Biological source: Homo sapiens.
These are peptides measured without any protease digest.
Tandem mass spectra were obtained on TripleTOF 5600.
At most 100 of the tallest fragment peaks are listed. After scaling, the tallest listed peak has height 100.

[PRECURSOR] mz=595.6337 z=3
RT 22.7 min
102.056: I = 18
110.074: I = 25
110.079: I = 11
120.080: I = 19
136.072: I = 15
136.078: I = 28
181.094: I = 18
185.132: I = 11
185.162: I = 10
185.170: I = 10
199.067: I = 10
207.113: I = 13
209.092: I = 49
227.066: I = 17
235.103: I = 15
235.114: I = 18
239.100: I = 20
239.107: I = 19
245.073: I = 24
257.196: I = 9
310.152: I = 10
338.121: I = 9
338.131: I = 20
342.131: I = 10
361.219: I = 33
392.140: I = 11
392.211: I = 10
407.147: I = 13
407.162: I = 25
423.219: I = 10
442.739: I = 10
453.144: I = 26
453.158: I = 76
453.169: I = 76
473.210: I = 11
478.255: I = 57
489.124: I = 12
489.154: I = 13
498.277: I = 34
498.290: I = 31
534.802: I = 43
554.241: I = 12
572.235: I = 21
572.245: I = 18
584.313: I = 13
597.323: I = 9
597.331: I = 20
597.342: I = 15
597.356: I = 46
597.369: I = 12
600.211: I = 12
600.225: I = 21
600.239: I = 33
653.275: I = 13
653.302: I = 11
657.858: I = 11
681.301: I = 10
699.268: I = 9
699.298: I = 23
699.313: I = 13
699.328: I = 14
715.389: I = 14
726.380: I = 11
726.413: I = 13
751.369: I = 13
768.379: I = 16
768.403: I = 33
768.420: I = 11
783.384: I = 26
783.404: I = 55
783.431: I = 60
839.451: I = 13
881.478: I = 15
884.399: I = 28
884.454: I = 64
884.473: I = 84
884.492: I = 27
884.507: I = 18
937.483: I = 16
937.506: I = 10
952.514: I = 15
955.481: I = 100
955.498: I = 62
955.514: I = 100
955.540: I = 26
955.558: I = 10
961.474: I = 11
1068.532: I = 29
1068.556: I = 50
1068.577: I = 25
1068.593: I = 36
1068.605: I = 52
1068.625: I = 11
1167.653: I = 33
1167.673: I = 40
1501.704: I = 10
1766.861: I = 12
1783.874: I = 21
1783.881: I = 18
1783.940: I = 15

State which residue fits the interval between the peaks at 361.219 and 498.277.
The gap amounts to 137.058; the matching residue is histidine (H) at residue mass 137.059.

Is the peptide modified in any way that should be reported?
No, none to report.

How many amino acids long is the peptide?
The peptide has 16 residues.

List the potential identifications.
EPEDFVIATGEVHSVR (confident, 99%)

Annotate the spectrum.
453.158 is b4-18, 884.454 is y8, 955.498 is y9, 478.255 is y9^2, 783.404 is y7, 209.092 is b2-18, 534.802 is y10^2, 498.277 is y4, 1167.653 is y11, 361.219 is y3, 110.074 is immonium H, 1068.577 is y10, 699.298 is b6-18, 600.225 is b5-18, 338.131 is b3-18, 120.080 is immonium F, 102.056 is a1, 937.483 is y9-18, 597.342 is y5, 715.389 is y13^2, 726.380 is y6, 657.858 is y12^2, 342.131 is internal PED, 442.739 is y8^2, 392.211 is y7^2